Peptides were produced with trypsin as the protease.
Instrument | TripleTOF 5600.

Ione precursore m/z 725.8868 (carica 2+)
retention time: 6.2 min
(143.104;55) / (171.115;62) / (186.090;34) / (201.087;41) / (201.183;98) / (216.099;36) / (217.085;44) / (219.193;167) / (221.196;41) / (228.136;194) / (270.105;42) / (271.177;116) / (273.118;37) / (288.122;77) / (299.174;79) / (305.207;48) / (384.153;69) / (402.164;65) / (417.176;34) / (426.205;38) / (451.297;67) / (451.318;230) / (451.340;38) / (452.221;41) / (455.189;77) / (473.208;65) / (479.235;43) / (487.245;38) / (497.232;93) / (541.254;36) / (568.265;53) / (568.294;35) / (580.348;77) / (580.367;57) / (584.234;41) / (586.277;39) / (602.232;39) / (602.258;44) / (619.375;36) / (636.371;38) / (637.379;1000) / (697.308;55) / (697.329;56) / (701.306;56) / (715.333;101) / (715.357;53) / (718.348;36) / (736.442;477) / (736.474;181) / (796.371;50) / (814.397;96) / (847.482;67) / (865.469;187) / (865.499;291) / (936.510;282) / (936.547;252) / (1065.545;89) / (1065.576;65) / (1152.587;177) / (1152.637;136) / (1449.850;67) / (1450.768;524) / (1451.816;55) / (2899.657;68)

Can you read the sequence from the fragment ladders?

Precursor m/z 725.8868, charge 2+, neutral mass 1449.759 Da.

y-ion series, C-terminus onward, starting at 19.018 (water plus a proton):
y1 451.318: +432.300 = K(+304.21)
y2 580.367: +129.049 = E
y3 637.379: +57.012 = G
y4 736.442: +99.063 = V
y5 865.499: +129.057 = E
y6 936.547: +71.048 = A
y7 1065.576: +129.029 = E
Taking the last y ion from MH+ leaves 385.19 = a gap that this step does not resolve

We read the b series from the N-terminus, starting from a proton (1.007):
b2 171.115: +170.108 = a mass that would fit A + V, or G + L/I
b3 228.136: +57.021 = G
b4 299.174: +71.038 = A
b 586.277: +287.103 = a gap that this step does not resolve
b 715.333: +129.056 = E
b 814.397: +99.064 = V
From the last b ion to the whole peptide (MH+, less water): 618.36 = a gap that this step does not resolve

Between the cleavages of b 299.174 and y 1065.576, by the precursor mass: 87.02 = S

These singly charged ions give only part of the sequence: [170.108 Da]GASEAEVGEK(itraq8).

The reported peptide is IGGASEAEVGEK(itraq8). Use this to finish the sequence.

The gap of 170.108 is IG, calculated 170.106.
The whole peptide comes to 1449.762 Da, against 1449.759 measured.

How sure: very high
Annotation: {"451.318": "y1 +K(itraq8)", "580.367": "y2 +E", "637.379": "y3 +G", "736.442": "y4 +V", "865.499": "y5 +E", "936.547": "y6 +A", "1065.576": "y7 +E", "1152.587": "y8 +S", "171.115": "b2 +IG", "228.136": "b3 +G", "299.174": "b4 +A", "586.277": "b7 +SEA", "715.333": "b8 +E", "814.397": "b9 +V", "619.375": "y3-18", "847.482": "y5-18", "568.294": "y8-17^2+", "497.232": "b6-18", "568.265": "b7-18", "697.308": "b8-18", "796.371": "b9-18", "271.177": "a4", "1450.768": "prec", "186.090": "int(GGA)", "201.087": "int(EA)", "216.099": "int(GAS)", "288.122": "int(ASE)"}